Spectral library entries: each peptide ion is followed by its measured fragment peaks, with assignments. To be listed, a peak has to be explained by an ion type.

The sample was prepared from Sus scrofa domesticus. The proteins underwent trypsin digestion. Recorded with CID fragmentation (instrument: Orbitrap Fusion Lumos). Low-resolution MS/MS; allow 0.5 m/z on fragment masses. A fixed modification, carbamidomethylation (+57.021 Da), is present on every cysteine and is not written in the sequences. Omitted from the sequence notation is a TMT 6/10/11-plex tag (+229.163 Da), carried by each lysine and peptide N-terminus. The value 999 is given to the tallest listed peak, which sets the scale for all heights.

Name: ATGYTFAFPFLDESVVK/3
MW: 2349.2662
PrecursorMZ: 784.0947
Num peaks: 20
376.20 281 y1+
377.17 49 y1+ M+1
475.22 477 y2+
476.37 131 y2+ M+1
574.48 81 y3+ or y8-H2O++
661.28 47 y4+
667.03 45 b10++
723.42 147 b5+ or b11++
814.47 177 y12++
845.71 131 b13++
870.39 35 b6+
905.33 39 y6+
929.84 999 b15-H2O++
938.40 64 b15++
941.40 85 b7+
942.41 58 b7+ M+1
978.87 102 b16-H2O++
988.26 594 b16++
1088.50 240 b8+
1089.50 166 b8+ M+1
Certainty: 99%